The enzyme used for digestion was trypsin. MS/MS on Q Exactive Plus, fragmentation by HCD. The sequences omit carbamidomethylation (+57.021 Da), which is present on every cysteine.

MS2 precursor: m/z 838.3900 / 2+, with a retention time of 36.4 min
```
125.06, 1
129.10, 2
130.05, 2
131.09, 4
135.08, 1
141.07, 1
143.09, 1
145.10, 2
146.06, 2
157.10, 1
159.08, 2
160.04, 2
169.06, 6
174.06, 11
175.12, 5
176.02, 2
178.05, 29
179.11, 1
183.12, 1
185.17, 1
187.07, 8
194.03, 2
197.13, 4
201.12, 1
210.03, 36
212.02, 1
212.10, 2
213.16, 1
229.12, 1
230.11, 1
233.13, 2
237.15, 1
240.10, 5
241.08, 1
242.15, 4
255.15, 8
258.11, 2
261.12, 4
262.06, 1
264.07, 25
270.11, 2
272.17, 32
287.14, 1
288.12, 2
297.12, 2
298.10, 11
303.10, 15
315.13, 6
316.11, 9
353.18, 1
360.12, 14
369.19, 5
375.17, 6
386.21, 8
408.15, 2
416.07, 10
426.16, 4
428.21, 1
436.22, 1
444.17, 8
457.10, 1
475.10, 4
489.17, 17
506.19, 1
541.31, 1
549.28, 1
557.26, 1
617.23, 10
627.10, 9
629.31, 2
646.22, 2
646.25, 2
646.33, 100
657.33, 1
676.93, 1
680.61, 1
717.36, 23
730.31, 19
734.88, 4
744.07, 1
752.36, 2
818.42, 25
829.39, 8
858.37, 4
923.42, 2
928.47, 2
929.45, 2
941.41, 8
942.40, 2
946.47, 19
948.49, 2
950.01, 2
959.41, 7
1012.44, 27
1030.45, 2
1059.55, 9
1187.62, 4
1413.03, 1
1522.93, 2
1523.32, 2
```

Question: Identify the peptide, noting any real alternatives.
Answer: (+42.01)-MEGEQLQTAPYNPR [almost certain]

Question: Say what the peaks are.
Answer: 146.06 a1, 159.08 int(EG-CO), 169.06 int(EG-H2O), 174.06 b1, 175.12 y1, 187.07 int(EG), 212.10 int(NP), 230.11 int(QT), 233.13 int(PY-CO), 240.10 int(EQ-H2O), 242.15 int(QL), 255.15 y2-NH3, 258.11 int(EQ), 261.12 int(PY), 272.17 y2, 297.12 int(GEQ-H2O), 298.10 int(EGE-H2O), 303.10 b2, 315.13 int(GEQ), 316.11 int(EGE), 360.12 b3, 369.19 y3-NH3, 375.17 int(PYN), 386.21 y3, 428.21 int(GEQL), 444.17 int(EGEQ), 489.17 b4, 549.28 y4, 617.23 b5, 629.31 y5-NH3, 646.33 y5, 717.36 y6, 730.31 b6, 818.42 y7, 829.39 precursor-H2O 2+, 858.37 b7, 928.47 y8-H2O, 929.45 y8-NH3, 941.41 b8-H2O, 942.40 b8-NH3, 946.47 y8, 959.41 b8, 1012.44 b9-H2O, 1030.45 b9, 1059.55 y9, 1187.62 y10

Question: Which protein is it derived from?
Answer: Probable cytochrome c oxidase subunit 6B (DDB_G0284693, Q54P95), residues 1 to 14.